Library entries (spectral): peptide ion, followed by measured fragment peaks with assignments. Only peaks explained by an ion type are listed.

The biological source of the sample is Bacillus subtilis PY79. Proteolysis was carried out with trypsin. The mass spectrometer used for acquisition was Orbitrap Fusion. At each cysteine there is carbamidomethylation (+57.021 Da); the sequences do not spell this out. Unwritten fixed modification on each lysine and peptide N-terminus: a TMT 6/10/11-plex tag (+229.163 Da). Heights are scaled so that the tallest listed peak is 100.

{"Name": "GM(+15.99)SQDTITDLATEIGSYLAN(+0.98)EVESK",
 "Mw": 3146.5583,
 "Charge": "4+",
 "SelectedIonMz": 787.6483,
 "peak_list": [[102.055,4,"Imm-E"],[136.076,26,"Imm-Y"],[197.129,5,"TI-H2O internal"],[199.072,5,"DT-H2O internal"],[201.124,11,"DL-CO internal"],[213.087,4,"TE-H2O internal"],[215.139,5,"TI internal"],[217.082,10,"DT internal"],[229.119,7,"DL internal"],[230.171,22,"tag ion"],[231.098,6,"TE internal"],[245.077,7,"N(+0.98)E internal"],[290.114,9,"GSY-H2O internal"],[308.125,4,"GSY internal"],[312.157,5,"DTI-H2O internal"],[330.166,6,"DTI internal"],[376.277,34,"y_1"],[401.204,4,"TDLA internal"],[421.210,5,"IGSY internal"],[434.229,6,"b_2"],[463.309,60,"y_2"],[521.261,6,"b_3"],[574.342,9,"y_3-H2O"],[592.353,65,"y_3"],[649.320,12,"b_4"],[691.422,53,"y_4"],[700.349,14,"b_5-CH4SO"],[764.347,28,"b_5"],[801.398,10,"b_6-CH4SO"],[820.464,21,"y_5"],[847.385,51,"b_6-H2O"],[865.395,100,"b_6"],[914.480,8,"b_7-CH4SO"],[917.483,3,"y_6-H2O"],[918.472,5,"y_6-NH3"],[935.491,51,"y_6"],[950.485,6,"a_7"],[960.465,32,"b_7-H2O"],[978.480,47,"b_7"],[988.521,4,"y_7-H2O"],[1006.528,49,"y_7"],[1061.517,18,"b_8-H2O"],[1079.527,21,"b_8"],[1119.615,10,"y_8"],[1130.557,27,"b_9-CH4SO"],[1176.545,11,"b_9-H2O"],[1194.555,54,"b_9"],[1289.626,4,"b_10-H2O"],[1307.635,7,"b_10"],[1426.727,6,"y_11"],[1590.758,10,"b_13-H2O"]]}
Conf.: 99%